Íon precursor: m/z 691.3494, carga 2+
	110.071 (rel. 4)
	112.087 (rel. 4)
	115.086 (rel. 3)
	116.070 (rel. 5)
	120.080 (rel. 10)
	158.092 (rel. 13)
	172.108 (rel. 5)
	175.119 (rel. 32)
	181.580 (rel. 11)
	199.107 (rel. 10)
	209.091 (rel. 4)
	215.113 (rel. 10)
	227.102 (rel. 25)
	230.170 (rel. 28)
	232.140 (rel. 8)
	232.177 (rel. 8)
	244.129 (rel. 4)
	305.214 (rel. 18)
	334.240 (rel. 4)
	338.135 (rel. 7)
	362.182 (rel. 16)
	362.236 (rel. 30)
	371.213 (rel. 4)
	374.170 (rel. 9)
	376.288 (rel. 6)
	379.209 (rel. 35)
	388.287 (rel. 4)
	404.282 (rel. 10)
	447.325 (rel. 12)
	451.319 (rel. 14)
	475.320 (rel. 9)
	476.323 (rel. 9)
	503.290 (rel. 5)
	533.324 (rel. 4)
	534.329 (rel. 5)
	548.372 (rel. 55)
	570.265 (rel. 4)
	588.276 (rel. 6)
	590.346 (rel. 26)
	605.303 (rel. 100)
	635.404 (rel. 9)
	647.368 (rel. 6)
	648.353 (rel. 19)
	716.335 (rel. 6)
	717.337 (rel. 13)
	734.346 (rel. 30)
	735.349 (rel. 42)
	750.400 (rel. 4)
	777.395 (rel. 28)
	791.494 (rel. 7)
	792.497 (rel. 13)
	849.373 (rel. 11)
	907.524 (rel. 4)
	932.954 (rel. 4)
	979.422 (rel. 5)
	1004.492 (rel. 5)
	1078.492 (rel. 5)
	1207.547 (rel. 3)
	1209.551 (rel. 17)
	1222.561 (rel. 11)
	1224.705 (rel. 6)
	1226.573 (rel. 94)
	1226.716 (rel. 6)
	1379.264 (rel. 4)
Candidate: (tmtpro)-VEDEPEFGR (confident)
Modified residues: a TMTpro tag on the N-terminus
Elemental formula: C54[13C]7H93N13[15N]2O21
Calculated monoisotopic mass: 1380.6846 Da
Explained intensity: 41%
Bonds covered: 7 of 8
Order taken from the database: P5-E6
Peak annotations:
Imm-R-NH3	112.087
Imm-F	120.080
y1-NH3	158.092
y1	175.119
y2-NH3	215.113
y2	232.140
whole tag	305.214
y3-NH3	362.182
int PEF	374.170
a1	376.288
y3	379.209
b1	404.282
b2	533.324
y5-NH3	588.276
y5	605.303
b3	648.353
y6-H2O	716.335
y6	734.346
b4	777.395
y7	849.373

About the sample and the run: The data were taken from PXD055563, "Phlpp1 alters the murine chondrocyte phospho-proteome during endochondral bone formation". organism=Mus musculus. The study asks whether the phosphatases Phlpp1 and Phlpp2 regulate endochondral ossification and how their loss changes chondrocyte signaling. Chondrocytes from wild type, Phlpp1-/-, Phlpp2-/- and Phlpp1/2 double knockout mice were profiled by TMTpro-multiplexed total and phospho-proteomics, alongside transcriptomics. Sample conditions: material: chondrocytes; extract: total protein (unenriched); fraction: 06. Enzyme used for proteolysis: trypsin. Measurements were performed with Orbitrap Fusion Lumos as the instrument.